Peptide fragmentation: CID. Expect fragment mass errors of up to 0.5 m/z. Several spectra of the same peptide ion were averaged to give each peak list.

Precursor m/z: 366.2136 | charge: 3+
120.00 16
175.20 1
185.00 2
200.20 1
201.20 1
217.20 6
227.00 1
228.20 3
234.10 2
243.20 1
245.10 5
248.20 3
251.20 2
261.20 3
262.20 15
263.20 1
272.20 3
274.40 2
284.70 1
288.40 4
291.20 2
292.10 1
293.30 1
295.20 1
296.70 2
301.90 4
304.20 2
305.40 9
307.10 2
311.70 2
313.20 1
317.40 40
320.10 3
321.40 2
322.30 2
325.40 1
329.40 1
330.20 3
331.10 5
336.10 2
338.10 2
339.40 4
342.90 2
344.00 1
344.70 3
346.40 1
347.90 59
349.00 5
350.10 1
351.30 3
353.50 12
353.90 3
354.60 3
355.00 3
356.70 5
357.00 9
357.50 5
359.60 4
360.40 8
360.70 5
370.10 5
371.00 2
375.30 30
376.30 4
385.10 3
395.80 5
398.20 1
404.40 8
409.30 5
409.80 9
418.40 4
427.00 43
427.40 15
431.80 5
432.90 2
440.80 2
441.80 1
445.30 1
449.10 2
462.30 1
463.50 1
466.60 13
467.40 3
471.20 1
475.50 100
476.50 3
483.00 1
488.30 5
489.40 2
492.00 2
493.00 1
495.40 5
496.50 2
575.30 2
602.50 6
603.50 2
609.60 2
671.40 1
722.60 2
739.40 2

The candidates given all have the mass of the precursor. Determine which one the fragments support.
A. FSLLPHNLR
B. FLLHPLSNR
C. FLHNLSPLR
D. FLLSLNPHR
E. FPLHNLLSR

E fits best. Matched ions (b and y): 7 for A, 10 for B, 11 for C, 7 for D and 17 for E.

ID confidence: confident, 99%
Annotation: 120.00 = imm. F; 217.20 = a(2); 262.20 = y(2); 305.40 = b(5)(2+); 317.40 = y(8)(3+); 360.40 = prec-H2O(3+); 375.30 = y(3); 376.30 = y(3) iso1; 427.00 = y(7)(2+); 466.60 = y(8)-H2O(2+); 475.50 = y(8)(2+); 488.30 = y(4); 489.40 = y(4) iso1; 495.40 = b(4); 496.50 = b(4) iso1; 602.50 = y(5); 603.50 = y(5) iso1